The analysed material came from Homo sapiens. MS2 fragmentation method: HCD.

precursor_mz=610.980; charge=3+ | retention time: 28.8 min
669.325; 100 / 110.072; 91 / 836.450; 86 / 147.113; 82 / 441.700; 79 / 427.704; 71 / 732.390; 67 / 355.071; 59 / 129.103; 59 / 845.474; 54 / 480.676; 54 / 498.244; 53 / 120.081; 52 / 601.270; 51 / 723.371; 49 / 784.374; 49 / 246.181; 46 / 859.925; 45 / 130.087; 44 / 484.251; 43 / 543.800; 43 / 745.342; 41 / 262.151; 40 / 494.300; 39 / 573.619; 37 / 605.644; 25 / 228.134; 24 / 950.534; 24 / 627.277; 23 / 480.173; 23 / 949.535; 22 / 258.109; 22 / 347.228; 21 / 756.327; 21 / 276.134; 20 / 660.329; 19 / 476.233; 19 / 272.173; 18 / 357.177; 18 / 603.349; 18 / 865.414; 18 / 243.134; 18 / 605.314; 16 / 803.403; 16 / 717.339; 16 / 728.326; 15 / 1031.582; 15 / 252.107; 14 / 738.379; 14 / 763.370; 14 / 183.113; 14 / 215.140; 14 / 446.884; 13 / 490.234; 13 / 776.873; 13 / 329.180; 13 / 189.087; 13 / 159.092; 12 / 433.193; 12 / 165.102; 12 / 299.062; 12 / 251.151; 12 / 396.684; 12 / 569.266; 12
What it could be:
* LNEHNHHLINDFTVK [99%]
Mods: none
Chemical formula: C81H123N25O24
Matched intensity: 52%
Bonds covered: 10 of 14
Source protein: C-terminal-binding protein 1 (CTBP1, Q13363)
What each peak is: 110.072 (H immonium); 120.081 (F immonium); 129.103 (y1-H2O+); 130.087 (y1-NH3+); 147.113 (y1+); 228.134 (b2+); 246.181 (y2+); 251.151 (int(HL)); 252.107 (int(HN)); 329.180 (a3+); 347.228 (y3+); 357.177 (b3+); 433.193 (b7-NH3++); 441.700 (b7++); 494.300 (y4+); 498.244 (b8++); 543.800 (y9++); 669.325 (b11++); 717.339 (a6+); 723.371 (y6+); 745.342 (b6+); 784.374 (b13-H2O++); 836.450 (y7+); 949.535 (y8+); 950.534 (y8+ isotope)